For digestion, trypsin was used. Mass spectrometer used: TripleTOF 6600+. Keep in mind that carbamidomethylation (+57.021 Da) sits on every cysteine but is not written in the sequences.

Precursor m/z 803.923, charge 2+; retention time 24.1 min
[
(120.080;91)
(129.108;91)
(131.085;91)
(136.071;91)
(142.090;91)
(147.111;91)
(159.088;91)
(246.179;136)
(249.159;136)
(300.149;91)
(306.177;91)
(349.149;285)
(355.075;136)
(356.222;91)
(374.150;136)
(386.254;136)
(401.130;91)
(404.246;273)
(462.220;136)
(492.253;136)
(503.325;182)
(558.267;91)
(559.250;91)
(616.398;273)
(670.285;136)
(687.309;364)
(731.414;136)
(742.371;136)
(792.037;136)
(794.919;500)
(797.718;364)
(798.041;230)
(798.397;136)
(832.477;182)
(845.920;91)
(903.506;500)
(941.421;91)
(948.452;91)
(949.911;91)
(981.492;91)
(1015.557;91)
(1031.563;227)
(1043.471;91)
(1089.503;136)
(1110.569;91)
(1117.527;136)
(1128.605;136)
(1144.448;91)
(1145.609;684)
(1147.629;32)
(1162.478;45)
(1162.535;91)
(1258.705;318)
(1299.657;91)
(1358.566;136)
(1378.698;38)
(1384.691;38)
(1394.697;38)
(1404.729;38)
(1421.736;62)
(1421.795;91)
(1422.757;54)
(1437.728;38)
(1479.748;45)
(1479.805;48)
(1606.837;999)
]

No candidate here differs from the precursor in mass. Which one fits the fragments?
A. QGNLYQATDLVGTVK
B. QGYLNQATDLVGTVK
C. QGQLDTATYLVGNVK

B, namely QGYLNQATDLVGTVK. b and y ions that find a matching peak: 9 for A, 12 for B and 3 for C.

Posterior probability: 0.99
Fragment matches:
1606.837 → precursor+
1145.609 → y11+
794.919 → precursor-H2O++
903.506 → y9+
687.309 → b6-NH3+
1258.705 → y12+
349.149 → b3+
404.246 → y4+
616.398 → y6+
1031.563 → y10+
503.325 → y5+
832.477 → y8+
246.179 → y2+
731.414 → y7+
147.111 → y1+
558.267 → b5-H2O+
559.250 → b5-NH3+
1421.736 → y13+
1404.729 → y13-NH3+